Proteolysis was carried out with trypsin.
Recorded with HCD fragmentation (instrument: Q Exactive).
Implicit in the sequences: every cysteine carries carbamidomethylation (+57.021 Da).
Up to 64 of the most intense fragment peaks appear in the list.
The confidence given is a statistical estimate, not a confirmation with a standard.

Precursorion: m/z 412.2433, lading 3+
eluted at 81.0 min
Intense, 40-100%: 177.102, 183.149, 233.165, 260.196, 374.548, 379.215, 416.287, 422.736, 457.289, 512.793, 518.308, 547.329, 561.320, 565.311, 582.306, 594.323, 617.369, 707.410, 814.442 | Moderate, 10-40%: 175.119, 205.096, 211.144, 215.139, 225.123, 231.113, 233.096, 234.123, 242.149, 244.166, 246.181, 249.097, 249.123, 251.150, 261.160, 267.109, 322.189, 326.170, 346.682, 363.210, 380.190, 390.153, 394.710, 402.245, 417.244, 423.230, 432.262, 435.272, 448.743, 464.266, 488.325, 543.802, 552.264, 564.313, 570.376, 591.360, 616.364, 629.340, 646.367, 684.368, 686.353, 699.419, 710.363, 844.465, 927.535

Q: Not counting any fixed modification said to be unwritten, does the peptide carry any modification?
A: No, there is none to report.

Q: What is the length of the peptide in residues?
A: Its length is 11 residues.

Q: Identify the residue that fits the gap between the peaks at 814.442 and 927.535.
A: A difference of 113.093 is observed; it matches leucine or isoleucine (L/I), residue mass 113.084.

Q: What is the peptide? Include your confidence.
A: LPPLDELGRPK
Est. probability: 99%

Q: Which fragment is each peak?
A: 183.149 -> a2, 211.144 -> b2, 244.166 -> y2, 326.170 -> PLD internal, 374.548 -> y10³⁺, 457.289 -> y4, 464.266 -> y8²⁺, 512.793 -> y9²⁺, 552.264 -> PPLDE internal, 561.320 -> y10²⁺, 570.376 -> y5, 699.419 -> y6, 814.442 -> y7, 927.535 -> y8